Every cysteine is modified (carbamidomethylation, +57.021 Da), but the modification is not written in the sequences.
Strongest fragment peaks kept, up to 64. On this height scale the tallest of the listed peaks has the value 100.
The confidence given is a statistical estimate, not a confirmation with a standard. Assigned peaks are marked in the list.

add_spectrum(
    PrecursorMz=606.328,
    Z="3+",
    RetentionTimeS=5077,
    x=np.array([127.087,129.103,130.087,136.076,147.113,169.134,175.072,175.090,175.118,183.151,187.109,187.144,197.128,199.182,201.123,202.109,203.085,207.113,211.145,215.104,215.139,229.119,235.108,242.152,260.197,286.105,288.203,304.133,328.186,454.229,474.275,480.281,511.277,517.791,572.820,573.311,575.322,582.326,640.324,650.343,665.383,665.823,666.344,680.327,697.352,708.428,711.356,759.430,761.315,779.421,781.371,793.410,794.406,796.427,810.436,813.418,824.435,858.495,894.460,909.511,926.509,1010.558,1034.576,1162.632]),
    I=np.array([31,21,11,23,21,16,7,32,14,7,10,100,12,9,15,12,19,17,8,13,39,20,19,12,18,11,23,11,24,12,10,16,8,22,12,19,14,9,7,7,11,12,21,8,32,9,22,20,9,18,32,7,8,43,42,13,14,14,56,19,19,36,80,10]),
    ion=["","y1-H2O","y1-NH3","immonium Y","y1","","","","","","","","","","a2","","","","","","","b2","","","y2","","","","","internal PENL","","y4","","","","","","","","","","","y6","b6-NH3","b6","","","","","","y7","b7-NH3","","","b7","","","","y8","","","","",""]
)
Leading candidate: DLKPENLILDADGYLK
Match probability: 0.99
Alternative assignments: none in contention
PTMs: none; Calculated mass: 1815.9618 Da; Source protein: cGMP-dependent protein kinase 2 (Prkg2, Q61410); Protein's organism: Mus musculus; Observed mass: 1815.962 Da
Probable second peptide in the scan: TLIDVLQPLIAEHQAR [z=3] - 175.118: y1, 215.139: b2, 511.277: y4, 711.356: y6, 824.435: y7, 1034.576: y9, 1162.632: y10

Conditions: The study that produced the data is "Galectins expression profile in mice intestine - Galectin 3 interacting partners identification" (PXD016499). This sample is of Mus musculus origin. The sample: strain: C57BL/6; material: jejunum enterocytes. The digesting enzyme was trypsin. Ions fragmented via HCD.